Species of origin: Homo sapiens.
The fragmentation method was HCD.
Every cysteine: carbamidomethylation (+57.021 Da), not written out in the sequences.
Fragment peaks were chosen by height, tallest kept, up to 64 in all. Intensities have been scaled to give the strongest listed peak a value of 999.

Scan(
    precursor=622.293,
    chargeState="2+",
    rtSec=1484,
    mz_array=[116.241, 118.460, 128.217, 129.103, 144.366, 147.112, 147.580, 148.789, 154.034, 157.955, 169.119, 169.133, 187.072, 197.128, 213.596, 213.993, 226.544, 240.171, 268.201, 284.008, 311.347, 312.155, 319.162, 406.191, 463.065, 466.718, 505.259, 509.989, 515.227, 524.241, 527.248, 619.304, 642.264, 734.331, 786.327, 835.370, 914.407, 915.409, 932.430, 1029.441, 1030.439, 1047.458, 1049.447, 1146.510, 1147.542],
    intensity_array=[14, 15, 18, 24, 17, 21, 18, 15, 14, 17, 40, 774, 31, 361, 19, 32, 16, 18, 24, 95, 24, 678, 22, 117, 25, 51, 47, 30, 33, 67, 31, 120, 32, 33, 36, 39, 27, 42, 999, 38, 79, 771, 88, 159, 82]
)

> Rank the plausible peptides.
PVDPTN(deam)NVSGDK (confidence 95%)

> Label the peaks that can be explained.
y_1-H2O = 129.103, y_1 = 147.112, a_2 = 169.133, b_2 = 197.128, b_3 = 312.155, y_3 = 319.162, y_4 = 406.191, y_9 2+ = 466.718, y_5 = 505.259, y_10-H2O 2+ = 515.227, internal PTN(deam)NV = 527.248, y_6 = 619.304, y_7 = 734.331, y_8 = 835.370, y_9-NH3 = 915.409, y_9 = 932.430, y_10-H2O = 1029.441, y_10-NH3 = 1030.439, y_10 = 1047.458

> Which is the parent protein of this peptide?
2'-5'-oligoadenylate synthase 2 (OAS2, P29728), residues 294 to 305.